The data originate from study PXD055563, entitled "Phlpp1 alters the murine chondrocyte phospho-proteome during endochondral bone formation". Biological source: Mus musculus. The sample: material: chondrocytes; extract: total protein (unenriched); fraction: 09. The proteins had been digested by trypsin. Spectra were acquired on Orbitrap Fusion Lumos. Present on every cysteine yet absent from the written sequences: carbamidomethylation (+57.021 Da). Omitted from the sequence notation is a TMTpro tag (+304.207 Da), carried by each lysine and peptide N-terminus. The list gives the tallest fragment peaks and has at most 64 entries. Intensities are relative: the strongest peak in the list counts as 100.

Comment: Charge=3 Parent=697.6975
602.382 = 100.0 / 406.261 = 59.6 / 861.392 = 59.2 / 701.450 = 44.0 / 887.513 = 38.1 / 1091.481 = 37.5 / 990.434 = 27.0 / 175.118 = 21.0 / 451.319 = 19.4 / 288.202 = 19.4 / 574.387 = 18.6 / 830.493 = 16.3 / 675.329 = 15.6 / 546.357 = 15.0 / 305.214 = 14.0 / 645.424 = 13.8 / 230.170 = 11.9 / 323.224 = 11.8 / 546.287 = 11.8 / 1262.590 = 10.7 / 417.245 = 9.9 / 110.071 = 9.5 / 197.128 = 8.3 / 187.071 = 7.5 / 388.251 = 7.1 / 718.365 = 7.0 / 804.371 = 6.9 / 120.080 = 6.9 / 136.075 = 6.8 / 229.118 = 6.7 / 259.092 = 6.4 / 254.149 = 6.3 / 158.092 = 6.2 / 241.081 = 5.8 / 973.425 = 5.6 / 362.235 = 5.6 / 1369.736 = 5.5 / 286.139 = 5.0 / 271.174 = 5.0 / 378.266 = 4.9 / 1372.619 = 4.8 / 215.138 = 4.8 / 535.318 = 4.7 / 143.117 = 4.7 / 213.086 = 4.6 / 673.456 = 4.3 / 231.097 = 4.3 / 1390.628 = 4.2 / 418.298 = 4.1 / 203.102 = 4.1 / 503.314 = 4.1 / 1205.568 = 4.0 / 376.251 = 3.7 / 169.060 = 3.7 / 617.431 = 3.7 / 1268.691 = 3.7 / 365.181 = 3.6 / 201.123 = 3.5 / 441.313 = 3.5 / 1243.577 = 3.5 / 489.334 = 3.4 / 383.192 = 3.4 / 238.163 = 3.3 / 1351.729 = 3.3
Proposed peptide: TPVVEGLTEGEEEELR (very high, 99%)
Elemental formula: C83[13C]7H148N20[15N]2O34 | Monoisotopic mass: 2090.0704 Da | Precursor error: +0.1 ppm | Cleavages seen: 15 of 15 | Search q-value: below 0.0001 | Protein match: Tumor protein D54 (Tpd52l2, Q9CYZ2) | Position in protein: 35-50 | Neutral mass: 2090.071 Da
Labelled peaks: 158.092 [y1-NH3+] | 169.060 [int. EG-H2O] | 175.118 [y1+] | 187.071 [int. EG] | 197.128 [int. PV] | 201.123 [int. VE-CO] | 203.102 [int. TE-CO] | 213.086 [int. TE-H2O] | 215.138 [int. LT] | 229.118 [int. VE] | 231.097 [int. TE] | 241.081 [int. EE-H2O] | 259.092 [int. EE] | 271.174 [y2-NH3+] | 286.139 [int. VEG] | 288.202 [y2+] | 305.214 [intact tag] | 378.266 [a1+] | 406.261 [b1+] | 417.245 [y3+] | 503.314 [b2+] | 546.287 [y4+] | 574.387 [a3+] | 602.382 [b3+] | 673.456 [a4+] | 675.329 [y5+] | 701.450 [b4+] | 804.371 [y6+] | 830.493 [b5+] | 861.392 [y7+] | 887.513 [b6+] | 990.434 [y8+] | 1091.481 [y9+] | 1243.577 [y11-H2O+] | 1372.619 [y12-H2O+] | 1390.628 [y12+]